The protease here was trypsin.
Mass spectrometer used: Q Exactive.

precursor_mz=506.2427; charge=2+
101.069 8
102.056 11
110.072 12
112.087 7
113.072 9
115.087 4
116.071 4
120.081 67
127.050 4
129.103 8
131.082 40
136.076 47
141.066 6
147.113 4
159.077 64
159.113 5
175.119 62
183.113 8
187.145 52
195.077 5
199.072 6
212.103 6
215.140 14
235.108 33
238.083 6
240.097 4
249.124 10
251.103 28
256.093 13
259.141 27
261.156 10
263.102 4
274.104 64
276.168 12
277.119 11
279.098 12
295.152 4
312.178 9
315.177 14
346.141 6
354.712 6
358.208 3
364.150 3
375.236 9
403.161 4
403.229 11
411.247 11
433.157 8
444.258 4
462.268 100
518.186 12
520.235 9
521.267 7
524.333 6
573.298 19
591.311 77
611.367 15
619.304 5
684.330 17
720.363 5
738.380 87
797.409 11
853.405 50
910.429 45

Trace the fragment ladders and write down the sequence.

Given a precursor m/z of 506.2427 and a charge of 2+, the neutral mass equals 1010.471 Da.

Starting from water plus a proton (19.018), the y series reads from the C-terminus:
y1 175.119: +156.101 = R
y2 276.168: +101.049 = T
y3 375.236: +99.068 = V
y4 462.268: +87.032 = S
y5 591.311: +129.043 = E
y6 738.380: +147.069 = F
y7 853.405: +115.025 = D
y8 910.429: +57.024 = G
Subtracting the last y ion from MH+: 101.05 = T

b series from the N-terminal end, starting value H+ (1.007):
b2 159.077: +158.070 = perhaps A + S, or G + T (order unknown)
b3 274.104: +115.027 = D

Assigned peptide TGDFESVTR, theoretical mass 1010.467 Da.

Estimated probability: 99%
Matched peaks: 175.12 (y1 +R), 276.17 (y2 +T), 375.24 (y3 +V), 462.27 (y4 +S), 591.31 (y5 +E), 738.38 (y6 +F), 853.41 (y7 +D), 910.43 (y8 +G), 159.08 (b2 +TG), 274.10 (b3 +D), 259.14 (y2-NH3), 358.21 (y3-NH3), 444.26 (y4-H2O), 573.30 (y5-H2O), 720.36 (y6-H2O), 141.07 (b2-H2O), 256.09 (b3-H2O), 403.16 (b4-H2O), 131.08 (a2), 235.11 (int. DF-CO), 249.12 (int. FE-CO), 263.10 (int. DF), 277.12 (int. FE), 346.14 (int. FES-H2O), 364.15 (int. FES), 102.06 (imm(E)), 112.09 (imm(R-NH3)), 120.08 (imm(F))